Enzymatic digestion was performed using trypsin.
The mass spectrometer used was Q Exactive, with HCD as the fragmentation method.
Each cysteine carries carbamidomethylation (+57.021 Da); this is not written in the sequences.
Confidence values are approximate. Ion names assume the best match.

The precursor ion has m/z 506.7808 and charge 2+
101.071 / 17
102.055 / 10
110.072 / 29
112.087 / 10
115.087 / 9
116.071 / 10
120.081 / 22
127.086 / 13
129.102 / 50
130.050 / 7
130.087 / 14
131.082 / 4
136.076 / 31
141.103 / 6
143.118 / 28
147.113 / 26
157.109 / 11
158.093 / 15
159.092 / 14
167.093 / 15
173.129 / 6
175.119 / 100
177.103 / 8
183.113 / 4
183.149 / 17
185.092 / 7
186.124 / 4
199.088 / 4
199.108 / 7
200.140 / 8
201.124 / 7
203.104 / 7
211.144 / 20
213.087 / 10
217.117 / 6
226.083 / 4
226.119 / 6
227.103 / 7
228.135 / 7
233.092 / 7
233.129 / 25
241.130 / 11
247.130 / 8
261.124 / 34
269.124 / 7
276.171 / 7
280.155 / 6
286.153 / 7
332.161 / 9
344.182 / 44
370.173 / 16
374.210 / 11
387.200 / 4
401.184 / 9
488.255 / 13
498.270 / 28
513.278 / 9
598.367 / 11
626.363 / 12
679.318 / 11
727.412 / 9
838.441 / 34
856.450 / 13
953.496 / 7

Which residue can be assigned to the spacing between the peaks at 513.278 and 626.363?
The gap equals 113.085 and corresponds to leucine or isoleucine (L/I), which has a residue mass of 113.084.

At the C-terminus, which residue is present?
It is arginine (R).

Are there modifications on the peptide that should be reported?
Negative.

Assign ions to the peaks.
Imm-Q 101.071, Imm-E 102.055, Imm-R-NH3 112.087, y1-H2O 157.109, y1-NH3 158.093, y1 175.119, b2-NH3 269.124, b2 286.153, y3-NH3 370.173, y3 387.200, precursor-NH3^2 498.270, b4 513.278, a5 598.367, b5 626.363, y6 727.412, b7 838.441, y7 856.450

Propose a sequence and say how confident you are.
REVQLPDR (prob. 98%)

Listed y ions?
y1, y3, y6 and y7.

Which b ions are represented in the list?
b2, b4, b5 and b7.

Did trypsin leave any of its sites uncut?
1, after R1.